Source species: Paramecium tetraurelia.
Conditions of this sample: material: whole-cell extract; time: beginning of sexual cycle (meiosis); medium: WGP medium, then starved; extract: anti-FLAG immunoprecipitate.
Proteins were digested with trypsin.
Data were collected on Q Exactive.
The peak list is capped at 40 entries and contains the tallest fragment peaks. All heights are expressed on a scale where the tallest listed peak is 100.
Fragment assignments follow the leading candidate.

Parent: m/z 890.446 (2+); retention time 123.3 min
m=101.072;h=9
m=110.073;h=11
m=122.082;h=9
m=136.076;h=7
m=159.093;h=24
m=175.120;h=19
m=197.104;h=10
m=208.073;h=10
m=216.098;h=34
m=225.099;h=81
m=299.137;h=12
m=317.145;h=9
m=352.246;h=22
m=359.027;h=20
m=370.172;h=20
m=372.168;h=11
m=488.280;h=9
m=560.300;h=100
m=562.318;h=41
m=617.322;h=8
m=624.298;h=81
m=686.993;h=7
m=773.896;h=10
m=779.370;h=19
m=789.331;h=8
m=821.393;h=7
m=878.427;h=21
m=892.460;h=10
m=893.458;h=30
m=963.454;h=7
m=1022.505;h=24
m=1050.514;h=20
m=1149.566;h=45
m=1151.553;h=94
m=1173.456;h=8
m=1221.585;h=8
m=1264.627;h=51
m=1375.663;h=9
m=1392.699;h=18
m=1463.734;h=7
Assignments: y1 (175.120) | y4 (488.280) | y5 (617.322) | y7 (893.458) | y8 (1022.505) | y9 (1151.553) | y10 (1264.627) | y11 (1392.699) | y12 (1463.734) | b2 (216.098) | b3 (317.145) | y11-NH3 (1375.663) | y13-H2O++ (773.896) | b3-H2O (299.137) | b4-H2O (370.172) | immonium Y (136.076)
Interpretation: SQTAQIEEYIEELAR
Posterior probability: 0.99
Matched intensity: 38%; Bond coverage: 10 of 14; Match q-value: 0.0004; Protein's organism: Paramecium tetraurelia; Neutral mass: 1778.877 Da; Order not shown by the fragments: S1-Q2, Y9-I10, E12-A14